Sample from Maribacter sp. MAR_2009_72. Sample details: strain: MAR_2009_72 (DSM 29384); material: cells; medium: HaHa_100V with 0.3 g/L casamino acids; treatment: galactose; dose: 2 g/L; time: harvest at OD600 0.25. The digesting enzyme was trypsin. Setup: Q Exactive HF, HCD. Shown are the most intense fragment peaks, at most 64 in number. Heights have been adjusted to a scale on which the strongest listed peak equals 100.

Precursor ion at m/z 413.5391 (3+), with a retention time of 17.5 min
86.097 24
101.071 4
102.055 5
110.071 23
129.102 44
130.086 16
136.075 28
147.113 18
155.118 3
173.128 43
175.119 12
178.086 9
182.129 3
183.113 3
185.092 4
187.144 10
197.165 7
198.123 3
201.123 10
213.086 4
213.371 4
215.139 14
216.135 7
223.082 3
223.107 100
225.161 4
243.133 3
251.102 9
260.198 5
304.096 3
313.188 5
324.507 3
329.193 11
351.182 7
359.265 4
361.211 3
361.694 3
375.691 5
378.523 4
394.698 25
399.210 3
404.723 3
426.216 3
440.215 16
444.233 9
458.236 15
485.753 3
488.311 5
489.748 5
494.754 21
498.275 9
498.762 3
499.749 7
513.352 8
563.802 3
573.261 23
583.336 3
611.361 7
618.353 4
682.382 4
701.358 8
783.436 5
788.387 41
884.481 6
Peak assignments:
175.119 y1
329.193 y3
458.236 y4
573.261 y5
701.358 y6
351.182 y6^2
788.387 y7
394.698 y7^2
444.233 y8^2
494.754 y9^2
251.102 b2
485.753 y9-H2O^2
223.107 a2
173.128 internal-TV-CO
183.113 internal-TV-H2O
198.123 internal-SK-H2O
201.123 internal-TV
216.135 internal-SK
102.055 imm E
136.075 imm Y
Best candidate: SYTVSKDEGPR, 0.99
PTMs: none | Calculated monoisotopic mass: 1237.5939 Da | Mass error: +1.3 ppm | Bonds covered: 8 of 10 | Precursor neutral mass: 1237.595 Da | Order not shown by the fragments: S1-Y2, G9-P10